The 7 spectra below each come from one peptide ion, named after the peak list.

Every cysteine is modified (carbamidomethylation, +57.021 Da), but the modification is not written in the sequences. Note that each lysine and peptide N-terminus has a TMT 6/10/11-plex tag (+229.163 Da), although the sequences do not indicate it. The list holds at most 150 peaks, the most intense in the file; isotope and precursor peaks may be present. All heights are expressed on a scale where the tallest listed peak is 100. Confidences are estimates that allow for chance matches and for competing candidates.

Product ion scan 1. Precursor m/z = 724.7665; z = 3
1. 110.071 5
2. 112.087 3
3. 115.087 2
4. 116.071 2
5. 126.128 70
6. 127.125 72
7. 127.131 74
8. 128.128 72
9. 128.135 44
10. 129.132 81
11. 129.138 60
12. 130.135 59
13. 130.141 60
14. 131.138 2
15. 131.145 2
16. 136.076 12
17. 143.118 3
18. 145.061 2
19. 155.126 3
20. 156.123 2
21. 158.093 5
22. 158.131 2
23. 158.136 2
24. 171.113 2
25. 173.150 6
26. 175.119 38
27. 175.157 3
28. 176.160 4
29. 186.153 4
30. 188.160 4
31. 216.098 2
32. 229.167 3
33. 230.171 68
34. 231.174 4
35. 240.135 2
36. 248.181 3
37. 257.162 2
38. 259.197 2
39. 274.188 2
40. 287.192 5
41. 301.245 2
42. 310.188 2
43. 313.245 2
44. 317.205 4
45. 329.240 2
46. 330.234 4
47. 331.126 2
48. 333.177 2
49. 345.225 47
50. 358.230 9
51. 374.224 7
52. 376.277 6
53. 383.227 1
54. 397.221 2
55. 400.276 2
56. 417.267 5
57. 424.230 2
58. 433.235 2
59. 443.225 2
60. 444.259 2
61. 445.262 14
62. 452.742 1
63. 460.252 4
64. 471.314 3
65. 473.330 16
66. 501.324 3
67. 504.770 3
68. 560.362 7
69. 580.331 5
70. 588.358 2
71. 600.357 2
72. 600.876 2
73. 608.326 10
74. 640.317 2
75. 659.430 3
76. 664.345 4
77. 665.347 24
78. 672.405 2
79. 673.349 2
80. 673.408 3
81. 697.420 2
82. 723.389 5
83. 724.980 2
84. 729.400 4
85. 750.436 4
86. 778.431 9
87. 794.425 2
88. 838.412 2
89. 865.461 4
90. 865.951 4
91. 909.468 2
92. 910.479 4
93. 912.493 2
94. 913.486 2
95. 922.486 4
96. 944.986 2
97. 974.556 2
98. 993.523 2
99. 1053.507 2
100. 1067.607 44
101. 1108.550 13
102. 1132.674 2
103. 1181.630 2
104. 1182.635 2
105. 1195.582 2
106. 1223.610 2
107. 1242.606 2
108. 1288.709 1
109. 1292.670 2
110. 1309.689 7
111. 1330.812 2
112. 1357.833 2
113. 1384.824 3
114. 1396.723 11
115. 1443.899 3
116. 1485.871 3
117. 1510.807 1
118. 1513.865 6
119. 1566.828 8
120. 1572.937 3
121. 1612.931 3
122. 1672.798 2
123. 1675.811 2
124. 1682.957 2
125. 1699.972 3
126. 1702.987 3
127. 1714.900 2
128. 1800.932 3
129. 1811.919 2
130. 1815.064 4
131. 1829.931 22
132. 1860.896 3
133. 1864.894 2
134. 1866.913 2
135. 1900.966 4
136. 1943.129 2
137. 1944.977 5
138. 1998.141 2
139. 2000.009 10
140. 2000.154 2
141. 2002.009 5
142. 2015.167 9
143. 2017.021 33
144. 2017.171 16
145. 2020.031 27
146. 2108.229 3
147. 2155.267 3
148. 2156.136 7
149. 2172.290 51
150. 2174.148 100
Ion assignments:
reporter ion: 126.128
reporter ion: 127.125
reporter ion: 127.131
reporter ion: 128.128
reporter ion: 128.135
reporter ion: 129.132
reporter ion: 129.138
reporter ion: 130.135
reporter ion: 130.141
reporter ion: 131.138
reporter ion: 131.145
whole tag: 230.171
whole tag 13C: 231.174
a1: 330.234
b1: 358.230
y1: 376.277
b2: 471.314
y2: 473.330
y3: 560.362
b3: 600.357
y4: 659.430
b4: 729.400
y8: 1330.812
b8: 1384.824
y9: 1443.899
a9: 1485.871
b9: 1513.865
y10: 1572.937
b10: 1612.931
b11: 1699.972
y12: 1815.064
parent: 2172.290
Candidate peptides: {"QIEELKGQEVSPK": "90%"}
Error: +0.3 ppm; Neutral mass: 2171.278 Da

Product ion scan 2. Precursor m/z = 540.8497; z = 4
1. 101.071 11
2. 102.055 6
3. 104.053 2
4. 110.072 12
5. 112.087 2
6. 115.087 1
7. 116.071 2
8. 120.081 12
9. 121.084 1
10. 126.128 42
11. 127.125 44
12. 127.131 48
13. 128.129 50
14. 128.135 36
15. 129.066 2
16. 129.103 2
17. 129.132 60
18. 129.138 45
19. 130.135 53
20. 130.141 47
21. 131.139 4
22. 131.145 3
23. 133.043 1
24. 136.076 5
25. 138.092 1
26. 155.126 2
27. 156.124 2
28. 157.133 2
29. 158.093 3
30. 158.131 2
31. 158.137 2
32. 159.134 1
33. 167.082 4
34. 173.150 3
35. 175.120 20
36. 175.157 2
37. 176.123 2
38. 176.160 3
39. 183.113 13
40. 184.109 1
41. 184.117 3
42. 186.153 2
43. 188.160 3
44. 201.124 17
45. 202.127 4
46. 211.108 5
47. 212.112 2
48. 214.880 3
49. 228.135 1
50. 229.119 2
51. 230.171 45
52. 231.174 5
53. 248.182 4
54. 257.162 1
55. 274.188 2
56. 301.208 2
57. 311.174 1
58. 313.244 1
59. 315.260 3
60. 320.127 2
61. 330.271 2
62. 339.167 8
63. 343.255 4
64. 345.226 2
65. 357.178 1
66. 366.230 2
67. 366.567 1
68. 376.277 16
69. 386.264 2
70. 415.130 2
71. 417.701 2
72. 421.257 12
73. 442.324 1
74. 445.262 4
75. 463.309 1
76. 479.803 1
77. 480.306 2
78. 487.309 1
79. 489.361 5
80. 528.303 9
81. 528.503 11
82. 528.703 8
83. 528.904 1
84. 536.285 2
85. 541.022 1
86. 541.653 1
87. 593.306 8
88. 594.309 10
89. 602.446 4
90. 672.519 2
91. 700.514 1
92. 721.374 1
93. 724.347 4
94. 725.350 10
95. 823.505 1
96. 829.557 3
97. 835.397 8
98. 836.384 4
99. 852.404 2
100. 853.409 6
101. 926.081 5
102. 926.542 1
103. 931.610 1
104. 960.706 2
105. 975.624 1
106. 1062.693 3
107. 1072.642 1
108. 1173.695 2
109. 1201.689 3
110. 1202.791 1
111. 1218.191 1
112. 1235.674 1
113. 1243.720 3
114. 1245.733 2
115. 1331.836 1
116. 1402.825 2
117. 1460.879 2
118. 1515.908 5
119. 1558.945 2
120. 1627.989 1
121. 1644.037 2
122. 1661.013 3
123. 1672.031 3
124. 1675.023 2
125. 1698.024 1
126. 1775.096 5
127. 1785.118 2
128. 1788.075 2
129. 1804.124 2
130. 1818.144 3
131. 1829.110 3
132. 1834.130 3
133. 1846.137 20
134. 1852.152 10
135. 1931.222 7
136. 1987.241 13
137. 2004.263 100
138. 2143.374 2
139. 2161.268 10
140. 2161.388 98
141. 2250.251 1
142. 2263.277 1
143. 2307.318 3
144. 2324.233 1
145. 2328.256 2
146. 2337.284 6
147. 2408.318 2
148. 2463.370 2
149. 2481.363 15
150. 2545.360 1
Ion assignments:
immonium E: 102.055
reporter ion: 126.128
reporter ion: 127.125
reporter ion: 127.131
reporter ion: 128.129
reporter ion: 128.135
reporter ion: 129.132
reporter ion: 129.138
reporter ion: 130.135
reporter ion: 130.141
reporter ion: 131.139
reporter ion: 131.145
whole tag: 230.171
whole tag 13C: 231.174
a1: 315.260
b1: 343.255
y1: 376.277
b4 2+: 479.803
y2: 489.361
y3: 602.446
a2: 672.519
b2: 700.514
b3: 829.557
b5: 1072.642
a6: 1173.695
b6: 1201.689
y6: 1202.791
y7: 1331.836
y8: 1460.879
b7: 1558.945
a8: 1644.037
b8: 1672.031
b9: 1785.118
y9: 1818.144
Candidate peptides: {"IKEENEKLLK": "90%"}
Error: -0.2 ppm; Neutral mass: 2159.370 Da

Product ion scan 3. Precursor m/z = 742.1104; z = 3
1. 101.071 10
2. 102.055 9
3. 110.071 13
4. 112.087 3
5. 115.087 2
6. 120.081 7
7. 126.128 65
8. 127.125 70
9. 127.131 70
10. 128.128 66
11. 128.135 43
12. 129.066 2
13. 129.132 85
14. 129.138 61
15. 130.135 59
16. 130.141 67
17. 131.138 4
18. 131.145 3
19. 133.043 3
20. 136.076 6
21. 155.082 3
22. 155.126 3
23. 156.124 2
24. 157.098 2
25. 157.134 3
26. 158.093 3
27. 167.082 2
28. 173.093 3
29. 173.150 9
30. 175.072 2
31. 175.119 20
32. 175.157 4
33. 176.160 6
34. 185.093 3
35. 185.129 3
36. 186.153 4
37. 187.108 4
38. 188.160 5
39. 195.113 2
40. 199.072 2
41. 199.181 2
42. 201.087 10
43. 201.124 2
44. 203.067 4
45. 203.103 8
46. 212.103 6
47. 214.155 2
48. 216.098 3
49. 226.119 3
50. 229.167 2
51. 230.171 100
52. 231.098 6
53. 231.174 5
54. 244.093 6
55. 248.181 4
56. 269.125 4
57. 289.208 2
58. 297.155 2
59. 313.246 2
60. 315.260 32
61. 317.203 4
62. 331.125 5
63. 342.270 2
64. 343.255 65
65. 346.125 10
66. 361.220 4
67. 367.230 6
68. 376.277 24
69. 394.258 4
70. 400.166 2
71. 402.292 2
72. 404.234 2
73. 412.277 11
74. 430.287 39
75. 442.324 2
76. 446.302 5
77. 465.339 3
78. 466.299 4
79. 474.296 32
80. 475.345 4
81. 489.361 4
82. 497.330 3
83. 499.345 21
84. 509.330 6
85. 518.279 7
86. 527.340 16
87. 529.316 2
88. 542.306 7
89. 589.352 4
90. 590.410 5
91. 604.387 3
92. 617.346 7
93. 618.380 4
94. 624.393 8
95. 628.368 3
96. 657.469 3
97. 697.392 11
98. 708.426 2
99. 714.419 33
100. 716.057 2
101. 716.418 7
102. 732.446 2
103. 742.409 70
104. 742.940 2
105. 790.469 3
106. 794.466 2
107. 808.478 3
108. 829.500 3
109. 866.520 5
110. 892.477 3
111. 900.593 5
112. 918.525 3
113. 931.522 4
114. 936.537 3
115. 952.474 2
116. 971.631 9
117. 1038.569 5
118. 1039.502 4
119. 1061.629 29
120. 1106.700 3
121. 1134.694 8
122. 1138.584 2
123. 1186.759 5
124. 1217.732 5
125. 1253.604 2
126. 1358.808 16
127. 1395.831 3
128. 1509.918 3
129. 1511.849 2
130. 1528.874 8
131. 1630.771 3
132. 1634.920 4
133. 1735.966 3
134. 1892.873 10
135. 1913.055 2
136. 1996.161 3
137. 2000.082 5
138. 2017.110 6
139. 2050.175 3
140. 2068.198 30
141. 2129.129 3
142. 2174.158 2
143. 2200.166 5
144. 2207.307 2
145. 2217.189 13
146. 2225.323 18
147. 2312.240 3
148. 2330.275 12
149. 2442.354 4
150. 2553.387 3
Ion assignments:
immonium E: 102.055
immonium F: 120.081
reporter ion: 126.128
reporter ion: 127.125
reporter ion: 127.131
reporter ion: 128.128
reporter ion: 128.135
reporter ion: 129.132
reporter ion: 129.138
reporter ion: 130.135
reporter ion: 130.141
reporter ion: 131.138
reporter ion: 131.145
whole tag: 230.171
whole tag 13C: 231.174
a1: 289.208
b1: 317.203
y1: 376.277
b2: 404.234
y2: 489.361
b3: 518.279
a4: 589.352
y3: 590.410
b4: 617.346
b5: 716.418
b6: 829.500
y5: 866.520
y7: 1038.569
b7: 1186.759
b9: 1358.808
y8: 1395.831
b11: 1634.920
b12: 1735.966
Candidate peptides: {"SSNVVIKGDFETIK": "90%"}
Error: +0.5 ppm; Neutral mass: 2223.309 Da

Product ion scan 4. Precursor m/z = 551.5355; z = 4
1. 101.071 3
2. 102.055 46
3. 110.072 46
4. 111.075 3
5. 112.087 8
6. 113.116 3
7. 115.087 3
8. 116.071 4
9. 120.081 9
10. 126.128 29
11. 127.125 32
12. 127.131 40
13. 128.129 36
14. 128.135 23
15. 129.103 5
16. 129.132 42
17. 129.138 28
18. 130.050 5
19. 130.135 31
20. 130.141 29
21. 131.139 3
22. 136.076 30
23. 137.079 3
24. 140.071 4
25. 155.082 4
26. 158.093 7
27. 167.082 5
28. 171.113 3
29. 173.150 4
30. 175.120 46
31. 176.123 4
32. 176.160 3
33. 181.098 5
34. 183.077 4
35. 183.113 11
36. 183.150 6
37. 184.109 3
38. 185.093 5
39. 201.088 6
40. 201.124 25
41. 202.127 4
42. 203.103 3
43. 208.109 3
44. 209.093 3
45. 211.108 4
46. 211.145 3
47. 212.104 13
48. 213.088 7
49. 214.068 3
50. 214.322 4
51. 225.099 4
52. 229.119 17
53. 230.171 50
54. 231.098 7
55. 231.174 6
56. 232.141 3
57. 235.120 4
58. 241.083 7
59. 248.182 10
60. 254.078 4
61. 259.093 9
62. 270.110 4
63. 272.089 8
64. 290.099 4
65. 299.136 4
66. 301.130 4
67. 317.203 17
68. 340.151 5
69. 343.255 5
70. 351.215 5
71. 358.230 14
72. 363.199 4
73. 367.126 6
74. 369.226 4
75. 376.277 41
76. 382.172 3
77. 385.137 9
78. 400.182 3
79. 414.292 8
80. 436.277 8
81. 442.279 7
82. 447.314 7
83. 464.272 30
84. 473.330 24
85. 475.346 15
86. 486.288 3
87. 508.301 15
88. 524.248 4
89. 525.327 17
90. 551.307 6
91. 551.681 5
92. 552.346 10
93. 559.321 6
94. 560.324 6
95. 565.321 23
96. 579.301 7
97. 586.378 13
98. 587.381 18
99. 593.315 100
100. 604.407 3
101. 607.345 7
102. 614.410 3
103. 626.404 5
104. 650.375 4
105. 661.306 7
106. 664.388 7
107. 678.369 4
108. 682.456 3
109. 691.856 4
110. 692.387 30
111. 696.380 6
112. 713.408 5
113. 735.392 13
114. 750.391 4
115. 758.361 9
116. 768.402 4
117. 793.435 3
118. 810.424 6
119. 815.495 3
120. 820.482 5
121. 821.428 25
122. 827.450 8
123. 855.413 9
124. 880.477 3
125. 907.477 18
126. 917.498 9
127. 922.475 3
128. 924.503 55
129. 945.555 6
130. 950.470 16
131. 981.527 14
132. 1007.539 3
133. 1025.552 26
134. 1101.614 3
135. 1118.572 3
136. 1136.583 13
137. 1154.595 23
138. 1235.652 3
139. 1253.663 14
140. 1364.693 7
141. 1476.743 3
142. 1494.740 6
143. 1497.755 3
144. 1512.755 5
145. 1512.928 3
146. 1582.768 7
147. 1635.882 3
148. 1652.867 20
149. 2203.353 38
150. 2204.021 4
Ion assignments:
immonium E: 102.055
immonium R-NH3: 112.087
immonium F: 120.081
reporter ion: 126.128
reporter ion: 127.125
reporter ion: 127.131
reporter ion: 128.129
reporter ion: 128.135
reporter ion: 129.132
reporter ion: 129.138
reporter ion: 130.135
reporter ion: 130.141
reporter ion: 131.139
y1-NH3: 158.093
y1: 175.120
y1 13C: 176.123
int PN-CO: 184.109
int EV-CO: 201.124
int EV-CO 13C: 202.127
int ET-CO: 203.103
int EV-H2O: 211.108
int PN: 212.104
int ET-H2O: 213.088
int EV: 229.119
whole tag: 230.171
int ET: 231.098
whole tag 13C: 231.174
int EE-H2O: 241.083
int EE: 259.093
int PNS: 299.136
b1: 317.203
int PPR: 351.215
int TPNS: 400.182
a2: 436.277
b2: 464.272
y4-NH3: 508.301
y4: 525.327
a3: 565.321
b3: 593.315
a4: 664.388
y12 2+: 691.856
b4: 692.387
y6-NH3: 696.380
y6: 713.408
a5: 793.435
y7-NH3: 810.424
b5: 821.428
y7: 827.450
y8-NH3: 907.477
a6: 922.475
y8: 924.503
b6: 950.470
y9-H2O: 1007.539
y9: 1025.552
y10-H2O: 1136.583
y10: 1154.595
y11-H2O: 1235.652
y11: 1253.663
y12-H2O: 1364.693
Candidate peptides: {"SFEVEEVETPNSTPPRR": "99%"}
Error: +0.4 ppm; Neutral mass: 2202.113 Da

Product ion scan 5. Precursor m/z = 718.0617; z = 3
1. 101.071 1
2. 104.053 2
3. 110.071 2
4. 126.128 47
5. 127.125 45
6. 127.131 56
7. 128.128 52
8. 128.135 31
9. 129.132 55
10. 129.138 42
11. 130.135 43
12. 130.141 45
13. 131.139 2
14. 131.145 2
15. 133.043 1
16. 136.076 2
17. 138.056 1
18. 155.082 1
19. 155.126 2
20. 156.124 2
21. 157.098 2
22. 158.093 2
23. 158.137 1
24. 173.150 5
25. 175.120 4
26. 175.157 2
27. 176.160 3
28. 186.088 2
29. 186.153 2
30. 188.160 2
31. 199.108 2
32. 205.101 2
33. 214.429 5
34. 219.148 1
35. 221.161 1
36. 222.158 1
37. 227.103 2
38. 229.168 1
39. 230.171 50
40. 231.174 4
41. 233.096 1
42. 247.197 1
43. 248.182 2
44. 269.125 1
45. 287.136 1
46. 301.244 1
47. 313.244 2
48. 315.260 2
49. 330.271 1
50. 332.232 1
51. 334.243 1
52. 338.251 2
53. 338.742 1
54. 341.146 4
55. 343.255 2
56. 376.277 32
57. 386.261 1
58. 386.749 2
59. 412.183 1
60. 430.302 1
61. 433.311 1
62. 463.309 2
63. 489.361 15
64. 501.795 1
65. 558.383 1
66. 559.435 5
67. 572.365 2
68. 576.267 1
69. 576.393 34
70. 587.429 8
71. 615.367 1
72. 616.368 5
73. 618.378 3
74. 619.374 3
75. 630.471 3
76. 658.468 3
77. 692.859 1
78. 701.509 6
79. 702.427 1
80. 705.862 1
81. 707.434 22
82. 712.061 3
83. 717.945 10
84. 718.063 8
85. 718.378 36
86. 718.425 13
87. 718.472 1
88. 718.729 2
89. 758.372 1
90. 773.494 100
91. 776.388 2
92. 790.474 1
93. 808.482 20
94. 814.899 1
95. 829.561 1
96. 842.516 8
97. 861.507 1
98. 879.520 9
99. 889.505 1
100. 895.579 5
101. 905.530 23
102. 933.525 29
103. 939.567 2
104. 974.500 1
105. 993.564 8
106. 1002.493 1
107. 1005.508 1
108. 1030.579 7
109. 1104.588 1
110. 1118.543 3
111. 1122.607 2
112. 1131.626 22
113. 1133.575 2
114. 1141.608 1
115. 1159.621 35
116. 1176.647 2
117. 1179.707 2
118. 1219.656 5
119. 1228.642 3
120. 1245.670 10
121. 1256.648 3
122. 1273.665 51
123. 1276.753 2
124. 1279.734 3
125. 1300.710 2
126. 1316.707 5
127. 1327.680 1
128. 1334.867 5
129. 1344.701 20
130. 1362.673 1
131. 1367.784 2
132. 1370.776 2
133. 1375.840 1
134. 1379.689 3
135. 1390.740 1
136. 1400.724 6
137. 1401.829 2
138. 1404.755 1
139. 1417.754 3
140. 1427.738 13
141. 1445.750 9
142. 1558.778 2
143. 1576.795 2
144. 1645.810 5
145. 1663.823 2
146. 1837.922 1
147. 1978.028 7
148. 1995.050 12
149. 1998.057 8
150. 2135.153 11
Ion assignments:
immonium M: 104.053
reporter ion: 126.128
reporter ion: 127.125
reporter ion: 127.131
reporter ion: 128.128
reporter ion: 128.135
reporter ion: 129.132
reporter ion: 129.138
reporter ion: 130.135
reporter ion: 130.141
reporter ion: 131.139
reporter ion: 131.145
immonium C(cam): 133.043
int NA-CO: 158.093
int NA: 186.088
int PE-CO: 199.108
int TM-CO: 205.101
int PE: 227.103
whole tag: 230.171
whole tag 13C: 231.174
int TM: 233.096
int NAT-H2O: 269.125
int NAT: 287.136
int PEN: 341.146
y1: 376.277
int PENA: 412.183
y2: 489.361
y3-H2O: 558.383
a1: 559.435
y3: 576.393
b1: 587.429
a2: 630.471
b2: 658.468
y4: 707.434
parent-H2O 3+: 712.061
parent 3+: 718.063
b3: 773.494
y5-H2O: 790.474
y5: 808.482
y6-H2O: 861.507
y6: 879.520
a4: 905.530
b4: 933.525
y7: 993.564
b5: 1030.579
y8-H2O: 1104.588
y8: 1122.607
a6: 1131.626
b6-H2O: 1141.608
b6: 1159.621
y9: 1219.656
a7: 1245.670
b7-NH3: 1256.648
b7: 1273.665
a8: 1316.707
b8-NH3: 1327.680
b8: 1344.701
y10-NH3: 1362.673
y10: 1379.689
a9: 1417.754
b9-H2O: 1427.738
b9: 1445.750
b10-H2O: 1558.778
b10: 1576.795
b11-H2O: 1645.810
b11: 1663.823
Candidate peptides: {"KADCPENATMSLK": "99%"}
Error: -0.2 ppm; Neutral mass: 2151.163 Da

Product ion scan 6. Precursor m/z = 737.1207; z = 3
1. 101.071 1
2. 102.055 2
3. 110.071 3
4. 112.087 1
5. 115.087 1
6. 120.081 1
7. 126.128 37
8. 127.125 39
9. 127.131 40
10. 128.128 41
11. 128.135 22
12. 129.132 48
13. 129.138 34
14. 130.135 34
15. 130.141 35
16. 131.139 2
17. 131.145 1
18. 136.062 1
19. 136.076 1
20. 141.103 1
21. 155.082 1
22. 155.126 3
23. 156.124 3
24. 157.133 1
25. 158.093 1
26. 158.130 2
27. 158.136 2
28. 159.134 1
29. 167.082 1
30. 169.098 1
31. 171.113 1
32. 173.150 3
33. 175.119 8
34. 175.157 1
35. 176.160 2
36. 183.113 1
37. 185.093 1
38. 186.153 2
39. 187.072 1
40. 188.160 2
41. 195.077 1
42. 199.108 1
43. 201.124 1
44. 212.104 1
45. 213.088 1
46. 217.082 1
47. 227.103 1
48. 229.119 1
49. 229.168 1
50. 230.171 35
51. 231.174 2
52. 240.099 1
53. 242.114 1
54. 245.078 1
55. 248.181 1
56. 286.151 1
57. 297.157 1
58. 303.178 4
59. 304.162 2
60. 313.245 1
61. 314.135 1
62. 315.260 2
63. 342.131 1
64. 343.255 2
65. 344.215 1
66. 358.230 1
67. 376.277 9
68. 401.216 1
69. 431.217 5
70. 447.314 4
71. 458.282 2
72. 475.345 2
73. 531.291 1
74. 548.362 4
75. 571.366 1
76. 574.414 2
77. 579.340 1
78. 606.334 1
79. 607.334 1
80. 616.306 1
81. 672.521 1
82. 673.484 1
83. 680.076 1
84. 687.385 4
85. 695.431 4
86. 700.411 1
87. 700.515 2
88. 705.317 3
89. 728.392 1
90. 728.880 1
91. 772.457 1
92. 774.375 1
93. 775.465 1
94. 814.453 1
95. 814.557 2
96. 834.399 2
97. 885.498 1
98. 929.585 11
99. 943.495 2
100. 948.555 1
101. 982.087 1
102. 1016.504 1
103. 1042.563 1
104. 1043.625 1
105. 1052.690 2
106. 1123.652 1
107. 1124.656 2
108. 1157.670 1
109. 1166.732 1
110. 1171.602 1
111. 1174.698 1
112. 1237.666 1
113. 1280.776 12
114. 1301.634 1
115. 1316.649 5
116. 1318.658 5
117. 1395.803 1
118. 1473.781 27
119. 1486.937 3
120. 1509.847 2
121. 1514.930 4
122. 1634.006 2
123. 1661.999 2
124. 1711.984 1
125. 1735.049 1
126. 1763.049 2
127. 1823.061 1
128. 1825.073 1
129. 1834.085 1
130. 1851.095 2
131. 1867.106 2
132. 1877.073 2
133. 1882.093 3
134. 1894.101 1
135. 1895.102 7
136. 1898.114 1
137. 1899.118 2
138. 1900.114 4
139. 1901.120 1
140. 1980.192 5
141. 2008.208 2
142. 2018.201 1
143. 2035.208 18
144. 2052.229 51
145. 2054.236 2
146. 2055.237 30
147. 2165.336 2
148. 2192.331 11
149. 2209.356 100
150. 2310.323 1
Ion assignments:
immonium F: 120.081
reporter ion: 126.128
reporter ion: 127.125
reporter ion: 127.131
reporter ion: 128.128
reporter ion: 128.135
reporter ion: 129.132
reporter ion: 129.138
reporter ion: 130.135
reporter ion: 130.141
reporter ion: 131.139
reporter ion: 131.145
whole tag: 230.171
whole tag 13C: 231.174
a1: 315.260
b1: 343.255
y1: 376.277
y2: 447.314
y3: 548.362
b6 2+: 579.340
a2: 672.521
y4: 695.431
b2: 700.515
b3: 814.557
b4: 929.585
b5: 1043.625
y5: 1052.690
b6: 1157.670
y6: 1166.732
y7: 1280.776
y8: 1395.803
a7: 1486.937
y9: 1509.847
b7: 1514.930
a8: 1634.006
b8: 1661.999
a9: 1735.049
b9: 1763.049
b10: 1834.085
y10: 1867.106
parent: 2209.356
Candidate peptides: {"LKNDNNKFTAK": "90%"}
Error: +0.0 ppm; Neutral mass: 2208.340 Da

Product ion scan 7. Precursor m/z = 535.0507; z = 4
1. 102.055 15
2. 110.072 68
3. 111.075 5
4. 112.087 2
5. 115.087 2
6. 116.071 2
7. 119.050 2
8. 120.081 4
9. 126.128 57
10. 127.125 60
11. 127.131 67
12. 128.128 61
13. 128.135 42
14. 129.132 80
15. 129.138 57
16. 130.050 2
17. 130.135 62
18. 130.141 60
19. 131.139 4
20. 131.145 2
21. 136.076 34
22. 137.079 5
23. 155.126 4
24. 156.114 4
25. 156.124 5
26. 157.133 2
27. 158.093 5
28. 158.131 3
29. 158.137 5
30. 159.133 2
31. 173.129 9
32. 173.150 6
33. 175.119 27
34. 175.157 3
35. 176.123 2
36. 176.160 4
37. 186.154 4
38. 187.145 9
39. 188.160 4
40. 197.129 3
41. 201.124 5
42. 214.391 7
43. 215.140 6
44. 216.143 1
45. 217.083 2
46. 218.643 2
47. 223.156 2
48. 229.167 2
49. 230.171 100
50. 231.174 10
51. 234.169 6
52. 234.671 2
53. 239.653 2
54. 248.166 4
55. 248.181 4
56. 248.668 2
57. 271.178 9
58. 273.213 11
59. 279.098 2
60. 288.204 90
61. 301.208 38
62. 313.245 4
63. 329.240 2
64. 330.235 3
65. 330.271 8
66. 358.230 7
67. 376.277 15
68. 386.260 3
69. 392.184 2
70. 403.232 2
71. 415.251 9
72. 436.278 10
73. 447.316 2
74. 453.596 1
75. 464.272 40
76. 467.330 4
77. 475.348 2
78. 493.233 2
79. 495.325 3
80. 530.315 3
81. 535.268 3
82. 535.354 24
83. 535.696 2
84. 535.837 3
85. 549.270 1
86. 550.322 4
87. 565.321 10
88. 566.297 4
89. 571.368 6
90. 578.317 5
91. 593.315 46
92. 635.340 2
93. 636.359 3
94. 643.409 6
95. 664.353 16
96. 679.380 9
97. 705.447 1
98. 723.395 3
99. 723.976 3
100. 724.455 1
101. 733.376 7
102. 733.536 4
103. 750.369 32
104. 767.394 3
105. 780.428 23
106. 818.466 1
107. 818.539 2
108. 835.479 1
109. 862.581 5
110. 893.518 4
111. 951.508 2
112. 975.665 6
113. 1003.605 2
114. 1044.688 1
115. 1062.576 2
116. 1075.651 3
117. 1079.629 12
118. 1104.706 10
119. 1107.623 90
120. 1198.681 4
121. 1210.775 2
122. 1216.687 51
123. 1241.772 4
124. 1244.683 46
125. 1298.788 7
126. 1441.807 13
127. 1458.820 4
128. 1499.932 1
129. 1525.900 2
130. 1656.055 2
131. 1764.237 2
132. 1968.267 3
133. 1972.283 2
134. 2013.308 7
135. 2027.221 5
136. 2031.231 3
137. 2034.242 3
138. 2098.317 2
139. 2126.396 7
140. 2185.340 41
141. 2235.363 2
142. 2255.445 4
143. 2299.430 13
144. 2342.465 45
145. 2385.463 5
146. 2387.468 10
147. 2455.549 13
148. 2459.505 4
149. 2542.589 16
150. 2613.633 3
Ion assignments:
immonium H: 110.072
immonium H 13C: 111.075
immonium R-NH3: 112.087
reporter ion: 126.128
reporter ion: 127.125
reporter ion: 127.131
reporter ion: 128.128
reporter ion: 128.135
reporter ion: 129.132
reporter ion: 129.138
reporter ion: 130.135
reporter ion: 130.141
reporter ion: 131.139
reporter ion: 131.145
immonium Y: 136.076
immonium Y 13C: 137.079
y1-NH3: 158.093
y1: 175.119
y1 13C: 176.123
whole tag: 230.171
whole tag 13C: 231.174
y2-NH3: 271.178
y2: 288.204
a1: 330.235
b1: 358.230
int LYD: 392.184
y3: 403.232
b2: 415.251
int TLYD: 493.233
int GDK: 530.315
y4-NH3: 549.270
a3: 550.322
y4: 566.297
b3: 578.317
b4: 635.340
y5: 679.380
b5: 750.369
y6: 780.428
y7: 893.518
a6: 1079.629
b6: 1107.623
a7: 1216.687
b7: 1244.683
b9: 1458.820
Candidate peptides: {"QGYGDKHITLYDIR": "99%"}
Error: +0.2 ppm; Neutral mass: 2136.174 Da

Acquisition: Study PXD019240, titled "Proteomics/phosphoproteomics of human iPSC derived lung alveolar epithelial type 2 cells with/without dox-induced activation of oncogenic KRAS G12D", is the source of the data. Source species: Homo sapiens. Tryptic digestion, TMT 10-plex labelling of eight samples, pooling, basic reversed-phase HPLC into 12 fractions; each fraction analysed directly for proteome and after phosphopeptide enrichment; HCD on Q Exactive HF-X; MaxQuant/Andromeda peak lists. The peptides come from proteins digested with trypsin. Instrument = Q Exactive HF-X. Note that fragments of known charge are reported as if singly charged.